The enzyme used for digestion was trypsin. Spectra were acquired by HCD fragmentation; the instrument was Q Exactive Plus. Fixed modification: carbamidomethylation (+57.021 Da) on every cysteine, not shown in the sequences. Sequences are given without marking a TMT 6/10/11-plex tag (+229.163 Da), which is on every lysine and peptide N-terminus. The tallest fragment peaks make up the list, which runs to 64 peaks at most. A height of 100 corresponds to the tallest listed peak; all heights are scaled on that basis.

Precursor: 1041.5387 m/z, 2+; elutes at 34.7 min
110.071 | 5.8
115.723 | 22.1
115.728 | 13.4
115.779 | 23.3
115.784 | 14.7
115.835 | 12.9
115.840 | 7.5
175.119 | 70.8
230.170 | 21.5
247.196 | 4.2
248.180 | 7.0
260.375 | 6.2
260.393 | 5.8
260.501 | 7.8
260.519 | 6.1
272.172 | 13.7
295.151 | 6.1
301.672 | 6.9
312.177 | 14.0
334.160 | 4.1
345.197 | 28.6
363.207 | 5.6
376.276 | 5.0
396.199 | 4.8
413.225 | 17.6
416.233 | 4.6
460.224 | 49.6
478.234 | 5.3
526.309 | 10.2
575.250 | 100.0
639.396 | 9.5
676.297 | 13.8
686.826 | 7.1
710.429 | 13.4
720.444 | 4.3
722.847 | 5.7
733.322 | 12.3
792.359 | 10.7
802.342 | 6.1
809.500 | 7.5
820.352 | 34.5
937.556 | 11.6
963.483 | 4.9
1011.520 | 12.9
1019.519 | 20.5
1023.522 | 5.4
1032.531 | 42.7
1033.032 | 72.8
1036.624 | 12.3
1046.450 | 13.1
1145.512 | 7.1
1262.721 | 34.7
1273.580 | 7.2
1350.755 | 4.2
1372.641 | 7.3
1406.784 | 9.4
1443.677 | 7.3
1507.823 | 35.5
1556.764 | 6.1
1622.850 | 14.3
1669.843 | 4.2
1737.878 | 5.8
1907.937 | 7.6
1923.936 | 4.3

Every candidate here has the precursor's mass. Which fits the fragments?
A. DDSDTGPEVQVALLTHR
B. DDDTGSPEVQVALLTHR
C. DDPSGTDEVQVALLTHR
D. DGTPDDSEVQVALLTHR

B; DDDTGSPEVQVALLTHR. Per candidate, the matched b and y ions number 23 for A, 28 for B, 21 for C and 19 for D.

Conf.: 99%
Labelled peaks: y1 at 175.119, y2 at 312.177, y3 at 413.225, y4 at 526.309, y5 at 639.396, y6 at 710.429, y7 at 809.500, y8 at 937.556, y9 at 1036.624, y11 at 1262.721, y13 at 1406.784, y14 at 1507.823, y15 at 1622.850, y16 at 1737.878, b1 at 345.197, b2 at 460.224, b3 at 575.250, b4 at 676.297, b5 at 733.322, b6 at 820.352, b8 at 1046.450, b9 at 1145.512, b10 at 1273.580, b11 at 1372.641, b12 at 1443.677, b13 at 1556.764, b14 at 1669.843, b16 at 1907.937, y2-NH3 at 295.151, y3-NH3 at 396.199, b6-H2O at 802.342, a6 at 792.359, precursor-H2O²⁺ at 1032.531, precursor-NH3²⁺ at 1033.032, imm(H) at 110.071, intact tag at 230.170